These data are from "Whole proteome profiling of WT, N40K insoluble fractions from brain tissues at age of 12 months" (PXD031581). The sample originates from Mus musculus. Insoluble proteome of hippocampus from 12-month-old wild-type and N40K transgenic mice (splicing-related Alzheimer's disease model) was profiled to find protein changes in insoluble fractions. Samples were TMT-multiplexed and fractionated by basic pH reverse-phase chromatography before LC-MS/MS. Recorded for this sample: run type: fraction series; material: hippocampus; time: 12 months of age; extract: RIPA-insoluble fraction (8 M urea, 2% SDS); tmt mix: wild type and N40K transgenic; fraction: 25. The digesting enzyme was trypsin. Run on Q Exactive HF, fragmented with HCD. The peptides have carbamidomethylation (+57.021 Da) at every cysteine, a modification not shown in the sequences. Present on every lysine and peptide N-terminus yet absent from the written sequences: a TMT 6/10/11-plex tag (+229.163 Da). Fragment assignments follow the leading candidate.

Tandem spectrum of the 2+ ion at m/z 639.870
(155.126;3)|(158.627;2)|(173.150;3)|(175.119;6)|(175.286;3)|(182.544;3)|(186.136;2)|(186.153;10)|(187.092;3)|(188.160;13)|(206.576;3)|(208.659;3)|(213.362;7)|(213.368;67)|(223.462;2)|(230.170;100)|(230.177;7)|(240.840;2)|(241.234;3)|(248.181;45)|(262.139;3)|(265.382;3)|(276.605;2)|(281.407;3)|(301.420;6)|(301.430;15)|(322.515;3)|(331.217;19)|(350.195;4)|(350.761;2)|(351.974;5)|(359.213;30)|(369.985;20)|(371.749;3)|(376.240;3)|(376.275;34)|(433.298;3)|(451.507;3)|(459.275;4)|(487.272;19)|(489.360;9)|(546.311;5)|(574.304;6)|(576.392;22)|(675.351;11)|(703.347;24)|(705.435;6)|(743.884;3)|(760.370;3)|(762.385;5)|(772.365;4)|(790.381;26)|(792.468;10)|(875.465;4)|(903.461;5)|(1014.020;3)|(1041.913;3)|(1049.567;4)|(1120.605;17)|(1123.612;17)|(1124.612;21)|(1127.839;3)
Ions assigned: 376.275 y_1 +K, 489.360 y_2 +I, 576.392 y_3 +S, 705.435 y_4 +E, 792.468 y_5 +S, 359.213 b_1 +E, 487.272 b_2 +Q, 574.304 b_3 +S, 703.347 b_4 +E, 790.381 b_5 +S, 903.461 b_6 +I, 772.365 b_5-H2O, 331.217 a_1, 459.275 a_2, 546.311 a_3, 675.351 a_4, 762.385 a_5, 875.465 a_6, 230.170 intact tag
Ranking:
1. EQSESIK 0.60
2. EQSESLK 0.40
Mass alone cannot separate the I and L versions.